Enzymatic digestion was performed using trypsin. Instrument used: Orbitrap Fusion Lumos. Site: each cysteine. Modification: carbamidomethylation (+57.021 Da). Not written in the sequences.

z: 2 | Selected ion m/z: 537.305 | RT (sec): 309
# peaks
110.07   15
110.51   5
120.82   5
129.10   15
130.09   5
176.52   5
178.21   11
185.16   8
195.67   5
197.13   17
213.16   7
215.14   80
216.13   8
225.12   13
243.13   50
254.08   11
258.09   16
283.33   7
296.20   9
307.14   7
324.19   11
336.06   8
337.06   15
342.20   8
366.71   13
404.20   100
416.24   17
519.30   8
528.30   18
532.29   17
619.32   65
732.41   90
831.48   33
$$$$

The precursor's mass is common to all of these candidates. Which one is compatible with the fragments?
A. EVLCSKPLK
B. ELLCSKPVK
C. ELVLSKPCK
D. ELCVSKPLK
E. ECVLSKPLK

C; ELVLSKPCK.

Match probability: 0.99
Peak labels: 307.14 [y2], 404.20 [y3], 532.29 [y4], 619.32 [y5], 732.41 [y6], 366.71 [y6^2+], 831.48 [y7], 416.24 [y7^2+], 243.13 [b2], 342.20 [b3], 129.10 [y1-H2O], 130.09 [y1-NH3], 225.12 [b2-H2O], 324.19 [b3-H2O], 215.14 [a2], 528.30 [precursor-H2O^2+], 185.16 [LV-CO internal], 213.16 [LV internal], 216.13 [SK internal], 258.09 [PC internal]